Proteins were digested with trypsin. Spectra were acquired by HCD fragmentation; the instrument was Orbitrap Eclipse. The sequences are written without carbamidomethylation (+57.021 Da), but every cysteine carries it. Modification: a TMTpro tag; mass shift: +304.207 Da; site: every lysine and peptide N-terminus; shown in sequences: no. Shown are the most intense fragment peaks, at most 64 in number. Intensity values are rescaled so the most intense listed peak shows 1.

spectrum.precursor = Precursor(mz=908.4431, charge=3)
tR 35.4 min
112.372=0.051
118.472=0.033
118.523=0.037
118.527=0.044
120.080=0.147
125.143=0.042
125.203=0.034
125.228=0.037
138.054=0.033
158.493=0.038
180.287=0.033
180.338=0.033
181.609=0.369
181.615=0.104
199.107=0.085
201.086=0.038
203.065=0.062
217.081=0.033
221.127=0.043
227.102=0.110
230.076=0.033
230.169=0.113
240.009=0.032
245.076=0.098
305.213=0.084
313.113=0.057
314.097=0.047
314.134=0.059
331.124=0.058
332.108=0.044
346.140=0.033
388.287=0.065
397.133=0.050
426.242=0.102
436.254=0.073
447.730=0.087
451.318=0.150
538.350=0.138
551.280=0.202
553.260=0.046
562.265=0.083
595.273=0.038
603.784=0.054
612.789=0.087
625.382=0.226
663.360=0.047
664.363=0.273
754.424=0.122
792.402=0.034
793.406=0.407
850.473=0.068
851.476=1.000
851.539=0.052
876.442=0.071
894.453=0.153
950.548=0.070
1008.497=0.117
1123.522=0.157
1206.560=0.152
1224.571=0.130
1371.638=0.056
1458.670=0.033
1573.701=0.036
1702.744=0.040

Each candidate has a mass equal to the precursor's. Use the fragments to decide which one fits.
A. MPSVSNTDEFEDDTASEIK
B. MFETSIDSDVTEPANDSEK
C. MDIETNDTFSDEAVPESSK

Answer: C
b and y ion matches: 2 for A, 2 for B and 19 for C.

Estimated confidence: almost certain, 99%
Annotation: y1 at 451.318; y2 at 538.350; y3 at 625.382; y4 at 754.424; y5 at 851.476; y5 2+ at 426.242; y6 at 950.548; b1 at 436.254; b2 at 551.280; b3 at 664.363; b4 at 793.406; b5 at 894.453; b6 at 1008.497; b7 at 1123.522; b8 at 1224.571; b9 at 1371.638; b10 at 1458.670; b11 at 1573.701; b12 at 1702.744; b5-H2O at 876.442; b8-H2O at 1206.560; internal PE-CO at 199.107; internal EA at 201.086; internal SD at 203.065; internal DT at 217.081; internal PE at 227.102; internal ND at 230.076; internal DE at 245.076; internal TND-H2O at 313.113; internal SDE-H2O at 314.097; internal PES at 314.134; internal TND at 331.124; internal SDE at 332.108; imm F at 120.080; cleaved tag at 305.213